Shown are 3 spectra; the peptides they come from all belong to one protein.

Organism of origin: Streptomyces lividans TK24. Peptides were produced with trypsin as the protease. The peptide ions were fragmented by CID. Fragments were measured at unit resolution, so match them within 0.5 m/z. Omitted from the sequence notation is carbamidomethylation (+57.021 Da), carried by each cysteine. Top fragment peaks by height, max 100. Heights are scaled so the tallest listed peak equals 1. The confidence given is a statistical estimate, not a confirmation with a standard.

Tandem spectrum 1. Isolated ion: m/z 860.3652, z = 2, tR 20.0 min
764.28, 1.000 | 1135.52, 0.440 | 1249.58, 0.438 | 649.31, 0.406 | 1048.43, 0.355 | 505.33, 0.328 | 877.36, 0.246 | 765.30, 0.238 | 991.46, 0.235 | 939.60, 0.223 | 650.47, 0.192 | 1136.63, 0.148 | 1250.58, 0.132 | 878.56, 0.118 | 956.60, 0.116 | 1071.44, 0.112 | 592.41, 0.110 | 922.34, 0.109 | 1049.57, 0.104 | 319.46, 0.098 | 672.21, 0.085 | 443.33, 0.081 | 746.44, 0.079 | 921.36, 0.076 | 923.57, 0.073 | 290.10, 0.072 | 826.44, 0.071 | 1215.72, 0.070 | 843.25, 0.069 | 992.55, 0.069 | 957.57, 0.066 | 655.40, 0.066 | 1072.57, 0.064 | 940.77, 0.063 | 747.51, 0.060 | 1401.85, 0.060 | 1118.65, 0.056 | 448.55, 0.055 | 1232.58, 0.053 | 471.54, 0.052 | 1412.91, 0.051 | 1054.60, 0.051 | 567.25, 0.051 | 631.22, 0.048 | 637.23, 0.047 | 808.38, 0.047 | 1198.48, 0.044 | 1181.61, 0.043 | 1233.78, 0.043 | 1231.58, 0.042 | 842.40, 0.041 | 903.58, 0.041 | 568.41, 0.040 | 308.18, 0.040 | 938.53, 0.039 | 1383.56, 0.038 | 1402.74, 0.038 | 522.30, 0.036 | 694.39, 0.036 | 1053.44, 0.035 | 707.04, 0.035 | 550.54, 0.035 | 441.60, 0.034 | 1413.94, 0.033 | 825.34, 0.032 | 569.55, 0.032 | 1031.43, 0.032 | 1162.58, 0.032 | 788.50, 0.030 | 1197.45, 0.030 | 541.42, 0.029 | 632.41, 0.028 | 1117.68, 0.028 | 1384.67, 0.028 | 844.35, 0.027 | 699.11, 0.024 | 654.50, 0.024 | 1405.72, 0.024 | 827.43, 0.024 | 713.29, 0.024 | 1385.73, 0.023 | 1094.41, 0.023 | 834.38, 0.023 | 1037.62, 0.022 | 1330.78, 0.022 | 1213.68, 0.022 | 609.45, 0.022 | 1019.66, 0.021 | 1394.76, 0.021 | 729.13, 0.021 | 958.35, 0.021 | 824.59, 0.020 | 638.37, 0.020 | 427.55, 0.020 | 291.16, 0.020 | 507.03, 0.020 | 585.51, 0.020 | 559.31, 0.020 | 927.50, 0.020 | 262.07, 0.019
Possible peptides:
1. GSYYNSGNIDGSGEGSR [0.99]
Fragment assignments:
262.07 y2+
319.46 y3+
505.33 y5+
592.41 y6+
649.31 y7+
764.28 y8+
877.36 y9+
991.46 y10+
1048.43 y11+
1135.52 y12+
1249.58 y13+
308.18 b3+
672.21 b6+
843.25 b8+
956.60 b9+
1071.44 b10+
1031.43 y11-NH3+
1231.58 y13-H2O+
1232.58 y13-NH3+
290.10 b3-H2O+
567.25 b5-H2O+
655.40 b6-NH3+
825.34 b8-H2O+
938.53 b9-H2O+
939.60 b9-NH3+
1053.44 b10-H2O+
1197.45 b12-H2O+
1198.48 b12-NH3+
1383.56 b14-H2O+
443.33 a4+
650.47 y7+ 13C
765.30 y8+ 13C
844.35 b8+ 13C
940.77 b9-NH3+ 13C
957.57 b9+ 13C
992.55 y10+ 13C
1049.57 y11+ 13C
1072.57 b10+ 13C
1136.63 y12+ 13C
1233.78 y13-NH3+ 13C
1250.58 y13+ 13C

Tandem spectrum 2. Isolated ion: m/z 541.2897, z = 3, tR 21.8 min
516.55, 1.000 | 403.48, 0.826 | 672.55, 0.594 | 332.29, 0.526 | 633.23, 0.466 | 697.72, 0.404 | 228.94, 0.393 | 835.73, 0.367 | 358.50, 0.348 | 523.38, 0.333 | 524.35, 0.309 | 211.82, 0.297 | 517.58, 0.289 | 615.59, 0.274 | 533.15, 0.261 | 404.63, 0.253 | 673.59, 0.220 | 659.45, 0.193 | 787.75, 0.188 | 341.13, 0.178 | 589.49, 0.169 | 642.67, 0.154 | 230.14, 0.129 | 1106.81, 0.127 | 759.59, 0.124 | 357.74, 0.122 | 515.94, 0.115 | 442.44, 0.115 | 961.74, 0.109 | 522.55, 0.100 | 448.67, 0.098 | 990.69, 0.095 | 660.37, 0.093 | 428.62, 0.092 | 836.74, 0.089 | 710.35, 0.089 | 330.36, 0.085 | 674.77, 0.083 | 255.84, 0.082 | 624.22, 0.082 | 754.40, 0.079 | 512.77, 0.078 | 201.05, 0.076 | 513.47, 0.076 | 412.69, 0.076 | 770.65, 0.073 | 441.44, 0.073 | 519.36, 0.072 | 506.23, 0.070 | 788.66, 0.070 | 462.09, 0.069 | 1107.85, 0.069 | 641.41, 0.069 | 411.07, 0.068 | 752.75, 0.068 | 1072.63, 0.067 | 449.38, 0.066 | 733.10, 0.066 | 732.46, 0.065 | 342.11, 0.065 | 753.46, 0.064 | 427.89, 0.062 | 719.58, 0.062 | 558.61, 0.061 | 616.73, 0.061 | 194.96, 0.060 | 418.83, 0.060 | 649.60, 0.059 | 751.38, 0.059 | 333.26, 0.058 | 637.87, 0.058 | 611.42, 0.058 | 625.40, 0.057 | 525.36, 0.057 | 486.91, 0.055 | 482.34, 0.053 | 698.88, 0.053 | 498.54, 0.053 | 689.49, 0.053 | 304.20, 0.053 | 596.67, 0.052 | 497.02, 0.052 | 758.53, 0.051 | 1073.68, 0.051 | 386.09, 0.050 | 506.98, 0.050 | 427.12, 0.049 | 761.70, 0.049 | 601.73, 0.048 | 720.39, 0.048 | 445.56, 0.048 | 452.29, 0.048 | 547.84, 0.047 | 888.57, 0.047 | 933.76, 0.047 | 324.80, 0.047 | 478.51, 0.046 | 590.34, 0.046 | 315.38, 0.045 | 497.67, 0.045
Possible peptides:
1. NNESLTKYGVLAGQK [0.99]
Fragment assignments:
332.29 y3+
403.48 y4+
516.55 y5+
615.59 y6+
672.55 y7+
835.73 y8+
533.15 y10++
589.49 y11++
633.23 y12++
697.72 y13++
358.50 b3+
558.61 b5+
659.45 b6+
787.75 b7+
1106.81 b10+
624.22 y12-H2O++
330.36 a3+ or b6++
404.63 y4+ 13C
517.58 y5+ 13C
616.73 y6+ 13C
660.37 b6+ 13C
673.59 y7+ 13C
788.66 b7+ 13C
836.74 y8+ 13C
1107.85 b10+ 13C

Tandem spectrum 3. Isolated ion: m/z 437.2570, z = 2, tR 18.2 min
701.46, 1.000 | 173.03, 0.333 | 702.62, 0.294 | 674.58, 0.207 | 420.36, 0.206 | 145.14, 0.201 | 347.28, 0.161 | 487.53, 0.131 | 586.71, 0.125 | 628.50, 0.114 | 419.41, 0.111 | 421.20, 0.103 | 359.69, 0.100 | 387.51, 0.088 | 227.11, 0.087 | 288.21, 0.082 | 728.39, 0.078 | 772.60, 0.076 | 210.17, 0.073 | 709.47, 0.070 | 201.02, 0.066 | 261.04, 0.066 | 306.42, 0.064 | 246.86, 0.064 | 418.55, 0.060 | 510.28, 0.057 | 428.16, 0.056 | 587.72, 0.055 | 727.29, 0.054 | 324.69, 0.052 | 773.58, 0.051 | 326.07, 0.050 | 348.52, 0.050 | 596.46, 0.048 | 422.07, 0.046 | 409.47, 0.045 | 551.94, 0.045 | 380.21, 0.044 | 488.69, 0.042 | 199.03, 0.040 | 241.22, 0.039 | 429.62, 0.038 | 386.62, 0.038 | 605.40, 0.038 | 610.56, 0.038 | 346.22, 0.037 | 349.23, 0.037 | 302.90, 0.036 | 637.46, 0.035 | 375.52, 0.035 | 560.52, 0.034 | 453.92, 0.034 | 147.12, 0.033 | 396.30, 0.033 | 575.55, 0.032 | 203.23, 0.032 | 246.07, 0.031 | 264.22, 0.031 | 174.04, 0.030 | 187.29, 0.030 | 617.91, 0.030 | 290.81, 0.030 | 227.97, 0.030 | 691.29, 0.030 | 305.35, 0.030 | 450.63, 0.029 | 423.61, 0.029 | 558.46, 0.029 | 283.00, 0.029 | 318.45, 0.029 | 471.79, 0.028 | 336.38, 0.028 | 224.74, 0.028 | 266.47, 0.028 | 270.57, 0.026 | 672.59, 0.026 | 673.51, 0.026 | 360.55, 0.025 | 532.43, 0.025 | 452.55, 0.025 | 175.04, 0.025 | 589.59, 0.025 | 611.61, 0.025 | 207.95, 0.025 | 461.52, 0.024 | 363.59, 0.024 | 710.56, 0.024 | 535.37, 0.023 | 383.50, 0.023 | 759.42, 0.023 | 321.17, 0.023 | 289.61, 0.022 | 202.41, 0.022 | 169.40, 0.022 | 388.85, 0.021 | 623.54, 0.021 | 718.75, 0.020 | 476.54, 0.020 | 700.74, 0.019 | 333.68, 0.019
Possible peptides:
1. TADVQLVK [0.99]
Fragment assignments:
359.69 y3+
487.53 y4+
586.71 y5+
701.46 y6+
772.60 y7+
173.03 b2+
288.21 b3+
628.50 b6+
145.14 a2+
360.55 y3+ 13C
488.69 y4+ 13C
587.72 y5+ 13C
702.62 y6+ 13C

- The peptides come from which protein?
  N-acetylmuramoyl-L-alanine amidase (SLIV_27125, A0ABM5R7J6).

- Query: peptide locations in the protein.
  NNESLTKYGVLAGQK (613-627), GSYYNSGNIDGSGEGSR (637-653), TADVQLVK (676-683).

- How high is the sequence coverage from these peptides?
  The coverage comes to 40 of 943 residues, or 4%.